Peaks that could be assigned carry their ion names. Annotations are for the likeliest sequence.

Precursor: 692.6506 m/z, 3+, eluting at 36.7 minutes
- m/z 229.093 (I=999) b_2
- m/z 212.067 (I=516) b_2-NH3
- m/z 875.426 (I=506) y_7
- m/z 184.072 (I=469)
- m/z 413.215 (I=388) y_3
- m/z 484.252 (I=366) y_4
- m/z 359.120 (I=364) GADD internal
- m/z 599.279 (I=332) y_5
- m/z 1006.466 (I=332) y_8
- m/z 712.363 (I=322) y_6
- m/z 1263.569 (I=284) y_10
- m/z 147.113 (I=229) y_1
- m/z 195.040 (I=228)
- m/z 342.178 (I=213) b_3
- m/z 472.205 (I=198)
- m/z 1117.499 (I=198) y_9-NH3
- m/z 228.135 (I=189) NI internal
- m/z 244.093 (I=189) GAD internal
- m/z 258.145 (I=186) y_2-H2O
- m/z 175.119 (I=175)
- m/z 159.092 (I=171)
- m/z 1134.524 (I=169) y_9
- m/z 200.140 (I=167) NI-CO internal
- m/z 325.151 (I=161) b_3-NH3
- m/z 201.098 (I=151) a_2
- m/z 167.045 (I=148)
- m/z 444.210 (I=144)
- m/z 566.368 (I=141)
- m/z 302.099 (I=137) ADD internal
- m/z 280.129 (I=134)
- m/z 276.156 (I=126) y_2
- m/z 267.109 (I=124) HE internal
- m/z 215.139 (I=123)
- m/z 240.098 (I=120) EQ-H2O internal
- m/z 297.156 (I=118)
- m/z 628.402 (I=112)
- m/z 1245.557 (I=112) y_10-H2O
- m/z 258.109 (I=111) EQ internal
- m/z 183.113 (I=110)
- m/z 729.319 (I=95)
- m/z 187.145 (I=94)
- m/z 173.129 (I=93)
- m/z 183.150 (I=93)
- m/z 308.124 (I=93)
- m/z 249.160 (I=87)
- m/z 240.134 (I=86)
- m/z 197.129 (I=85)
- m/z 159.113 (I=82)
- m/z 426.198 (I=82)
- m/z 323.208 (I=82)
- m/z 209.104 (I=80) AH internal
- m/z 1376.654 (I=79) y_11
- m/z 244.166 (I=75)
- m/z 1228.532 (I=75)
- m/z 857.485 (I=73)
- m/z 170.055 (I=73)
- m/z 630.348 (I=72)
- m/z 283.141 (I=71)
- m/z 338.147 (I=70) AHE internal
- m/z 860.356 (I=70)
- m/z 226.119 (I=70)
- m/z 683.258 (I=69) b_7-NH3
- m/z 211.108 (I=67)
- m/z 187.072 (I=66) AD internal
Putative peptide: NNIGADDIEQMYLN[+0.9840]AHEK 99%
Modified residues: deamidation on N14; Chemical formula: C87H134N24O33S; Precursor error: +1.6 ppm; Bond coverage: 13 of 17; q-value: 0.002; Protein: 60S ribosomal protein L5, putative (PF3D7_1424100, Q8ILL3); Protein positions: 228-245; Taxon: Plasmodium falciparum; Residues the ladder does not order: G4-D7

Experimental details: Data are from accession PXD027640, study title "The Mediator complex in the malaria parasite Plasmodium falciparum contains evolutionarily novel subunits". Material from Plasmodium falciparum 3D7 was analysed. The study asks whether Plasmodium falciparum has a Mediator complex. It identifies interaction partners of the conserved Mediator subunit PfMed31 by co-immunoprecipitation of HA-tagged PfMed31 from parasites, followed by mass spectrometry. Only one pull-down run is deposited. Sample conditions: strain: 3D7; genotype: PfMed31 HA-tagged; treatment: bait: PfMed31-HA. Proteins were proteolysed with trypsin. Spectrometer: Q Exactive.